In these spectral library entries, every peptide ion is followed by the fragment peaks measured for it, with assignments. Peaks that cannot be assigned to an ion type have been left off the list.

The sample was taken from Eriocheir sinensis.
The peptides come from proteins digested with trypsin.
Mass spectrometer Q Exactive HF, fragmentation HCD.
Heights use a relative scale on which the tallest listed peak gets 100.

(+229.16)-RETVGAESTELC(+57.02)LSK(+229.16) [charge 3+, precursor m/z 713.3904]
102.055 11 imm E
133.043 16 imm C(cam)
230.170 77 whole tag
246.127 11 internal LC(+57.02)-CO
274.121 9 internal LC(+57.02)
376.275 50 y1
463.307 100 y2
486.769 28 b7++
530.284 17 b8++
571.804 11 b9-H2O++
576.392 60 y3
580.808 18 b9++
636.324 17 b10-H2O++
645.330 93 b10++
701.871 29 b11++
707.379 11 p-H2O+++
736.426 63 y4
781.887 21 b12++
838.426 7 b13++
849.507 28 y5
972.535 8 b7
978.542 9 y6
1289.651 16 b10
Probability: 99%

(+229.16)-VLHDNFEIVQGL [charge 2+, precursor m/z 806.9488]
101.071 4 imm Q
110.072 1 imm H
120.081 2 imm F
132.102 7 y1
185.165 2 internal IV-CO
186.087 3 internal QG
189.123 2 y2
213.160 1 internal IV
228.134 9 internal VQ
230.170 2 whole tag
262.118 1 internal NF
277.118 1 internal FE
285.155 1 internal VQG
299.171 14 y3-H2O
300.155 4 y3-NH3
301.244 1 a1
317.182 4 y3
329.238 3 b1
377.145 1 internal DNF
390.202 2 internal FEI
391.162 2 internal NFE
399.223 1 y4-NH3
442.323 6 b2
469.258 2 b6-H2O++
478.263 23 b6++
533.779 3 b7-H2O++
534.272 8 b7-NH3++
542.785 100 b7++
551.388 1 a3
579.381 6 b3
590.320 2 b8-H2O++
590.816 4 b8-NH3++
599.327 27 b8++
648.860 3 b9++
694.408 8 b4
927.524 2 a6
955.518 4 b6
1056.568 3 a7
1084.562 16 b7
1169.649 2 a8
1197.645 9 b8
1296.718 5 b9
Probability: 99%

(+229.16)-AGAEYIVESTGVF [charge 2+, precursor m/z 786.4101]
102.055 7 imm E
120.081 9 imm F
136.076 12 imm Y
157.097 4 internal GV
159.076 5 internal TG
166.086 8 y1
171.076 7 internal ST-H2O
189.087 2 internal ST
201.123 3 internal VE-CO
213.159 3 internal IV
228.098 8 internal STG-H2O
229.118 19 internal VE
230.170 6 whole tag
246.107 2 internal STG
258.144 3 internal TGV
265.155 5 y2
298.139 7 internal VES-H2O
301.207 1 b1
316.150 2 internal VES
345.176 4 internal STGV
429.265 5 b3
530.313 2 a4
558.309 24 b4
693.375 5 a5
721.371 80 b5
806.459 5 a6
816.444 1 b6-H2O
834.455 100 b6
905.526 3 a7
933.523 36 b7
1062.567 17 b8
1131.589 4 b9-H2O
1149.600 4 b9
1232.637 1 b10-H2O
1289.651 4 b11-H2O
1307.658 4 b11
Probability: 99%

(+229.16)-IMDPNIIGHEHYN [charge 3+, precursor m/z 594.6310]
110.072 40 imm H
133.061 11 y1
136.076 45 imm Y
195.088 7 internal GH
212.103 22 internal PN
230.170 51 whole tag
249.098 8 internal HE-H2O
267.109 11 internal HE
273.134 5 internal HY-CO
279.097 5 y2-NH3
296.123 7 y2
301.129 8 internal HY
315.259 7 a1
324.130 9 internal GHE
343.254 18 b1
433.182 17 y3
461.189 11 internal GHEH
474.295 12 b2
562.224 6 y4
589.321 100 b3
675.359 6 b10++
686.374 10 b4
699.287 4 y5
739.279 4 y6-NH3
756.304 16 y6
772.421 9 a5
800.417 61 b5
869.390 8 y7
885.507 4 a6
913.501 9 b6
1083.606 6 b8
Probability: 99%

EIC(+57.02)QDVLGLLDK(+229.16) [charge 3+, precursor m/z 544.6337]
133.043 12 imm C(cam)
143.118 10 internal LG-CO
171.113 6 internal LG
201.123 3 internal LD-CO
215.139 8 a2
225.123 2 b2-H2O
229.118 3 internal LD
230.170 18 whole tag
243.133 2 b2
244.092 4 internal QD
274.122 2 internal IC(+57.02)
284.197 2 internal LGL
289.096 10 internal C(+57.02)Q
302.696 3 y3++
343.161 3 internal QDV
376.275 70 y1
385.153 9 b3-H2O
402.180 3 internal IC(+57.02)Q
403.163 2 b3
404.123 25 internal C(+57.02)QD
473.296 4 y2-H2O
491.302 100 y2
503.191 6 internal C(+57.02)QDV
513.212 2 b4-H2O
517.208 3 internal IC(+57.02)QD
604.386 49 y3
628.239 14 b5-H2O
646.250 7 b5
717.324 2 a6
717.471 4 y4
727.306 5 b6-H2O
728.298 2 b6-NH3
745.318 8 b6
774.491 16 y5
887.572 3 y6
897.411 2 b8-H2O
915.423 7 b8
Probability: 99%